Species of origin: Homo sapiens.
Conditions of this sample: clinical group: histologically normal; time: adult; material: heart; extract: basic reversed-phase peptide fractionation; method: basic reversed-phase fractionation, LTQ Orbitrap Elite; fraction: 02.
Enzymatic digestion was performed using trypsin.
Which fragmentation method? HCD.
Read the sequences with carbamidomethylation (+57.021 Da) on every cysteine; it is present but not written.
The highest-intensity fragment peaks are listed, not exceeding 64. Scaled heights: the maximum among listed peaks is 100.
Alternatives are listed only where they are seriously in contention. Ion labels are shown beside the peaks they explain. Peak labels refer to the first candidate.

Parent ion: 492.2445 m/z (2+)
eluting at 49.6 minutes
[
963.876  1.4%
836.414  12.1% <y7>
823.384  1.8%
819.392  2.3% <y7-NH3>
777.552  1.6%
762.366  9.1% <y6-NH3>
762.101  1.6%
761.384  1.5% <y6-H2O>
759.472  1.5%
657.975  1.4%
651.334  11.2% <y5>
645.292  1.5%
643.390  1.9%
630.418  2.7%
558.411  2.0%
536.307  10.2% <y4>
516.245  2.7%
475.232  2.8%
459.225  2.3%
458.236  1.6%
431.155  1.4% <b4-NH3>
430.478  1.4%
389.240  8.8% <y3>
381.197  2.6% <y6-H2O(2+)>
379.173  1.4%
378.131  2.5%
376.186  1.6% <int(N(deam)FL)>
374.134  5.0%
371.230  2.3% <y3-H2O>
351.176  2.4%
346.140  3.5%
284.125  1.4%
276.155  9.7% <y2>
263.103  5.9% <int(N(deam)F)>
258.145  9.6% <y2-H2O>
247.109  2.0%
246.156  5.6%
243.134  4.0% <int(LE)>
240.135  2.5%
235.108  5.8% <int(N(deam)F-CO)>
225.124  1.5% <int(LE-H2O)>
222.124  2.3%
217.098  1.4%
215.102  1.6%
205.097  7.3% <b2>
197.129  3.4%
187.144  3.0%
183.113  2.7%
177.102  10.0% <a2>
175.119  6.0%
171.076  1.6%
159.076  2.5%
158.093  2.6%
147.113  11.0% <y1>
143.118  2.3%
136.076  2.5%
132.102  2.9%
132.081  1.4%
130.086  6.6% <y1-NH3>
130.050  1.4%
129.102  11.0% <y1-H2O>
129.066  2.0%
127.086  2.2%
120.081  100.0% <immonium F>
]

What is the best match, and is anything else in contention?
FGQN(deam)FLEK (confidence 99%)

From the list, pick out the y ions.
y1, y2, y3, y4, y5 and y7.

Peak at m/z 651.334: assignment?
For m/z 651.334, the assignment is y5: the last 5 residues (NFLEK), charge 1+.

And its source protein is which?
Sarcalumenin (SRL, Q86TD4), residues 165 to 172.